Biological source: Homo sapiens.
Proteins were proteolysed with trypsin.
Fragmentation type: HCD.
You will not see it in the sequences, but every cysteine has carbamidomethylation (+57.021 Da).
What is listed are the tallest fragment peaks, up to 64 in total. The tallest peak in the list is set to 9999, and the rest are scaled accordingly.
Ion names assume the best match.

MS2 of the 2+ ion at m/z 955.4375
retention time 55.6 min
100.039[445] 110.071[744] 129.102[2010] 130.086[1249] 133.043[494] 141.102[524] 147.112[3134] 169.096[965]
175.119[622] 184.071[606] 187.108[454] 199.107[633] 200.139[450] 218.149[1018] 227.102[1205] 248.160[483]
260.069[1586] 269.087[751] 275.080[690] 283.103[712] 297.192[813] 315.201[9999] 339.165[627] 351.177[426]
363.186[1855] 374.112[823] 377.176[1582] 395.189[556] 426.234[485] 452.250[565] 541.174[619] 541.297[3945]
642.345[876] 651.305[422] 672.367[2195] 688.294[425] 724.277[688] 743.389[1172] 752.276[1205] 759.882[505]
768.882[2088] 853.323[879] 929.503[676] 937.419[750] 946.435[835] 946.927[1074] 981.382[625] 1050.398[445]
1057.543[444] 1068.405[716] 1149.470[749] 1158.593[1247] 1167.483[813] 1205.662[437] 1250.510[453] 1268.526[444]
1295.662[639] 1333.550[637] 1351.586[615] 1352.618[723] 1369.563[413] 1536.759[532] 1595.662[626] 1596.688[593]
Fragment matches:
147.11  y1 +K
218.15  y2 +A
315.20  y3 +P
541.30  y5 +PE
642.35  y6 +T
743.39  y7 +T
1057.54  y10 +QSV
1158.59  y11 +T
1295.66  y12 +H
1536.76  y15 +PSG
768.88  y15^2
100.04  b1 +(ac)-G
260.07  b2 +C
374.11  b3 +N
752.28  b7
853.32  b8 +T
981.38  b9 +Q
1068.41  b10 +S
1167.48  b11 +V
1268.53  b12 +T
1369.56  b13 +T
1595.66  b15 +PE
129.10  y1-H2O
130.09  y1-NH3
200.14  y2-H2O
297.19  y3-H2O
426.23  y4-H2O
759.88  y15-H2O^2
541.17  b5-NH3
1050.40  b10-H2O
1149.47  b11-H2O
1250.51  b12-H2O
724.28  a7
946.44  p-H2O^2
946.93  p-NH3^2
141.10  internal PA-CO
169.10  internal PA
187.11  internal SV
199.11  internal TP
227.10  internal PE
275.08  internal CN
395.19  internal PEPA
110.07  imm(H)
133.04  imm(C(cam))
Peptide matches:
#1 (ac)-GCNPSGHTQSVTTPEPAK (prob. 99%)
Modifications: acetylation on the N-terminus | Precursor error: -1.6 ppm | Share of listed intensity explained: 76% | Backbone bonds with an ion: 14 of 17 | Source protein: Breast carcinoma-amplified sequence 1 (BCAS1, O75363) | Residues: 342-359 | Precursor neutral mass: 1908.860 Da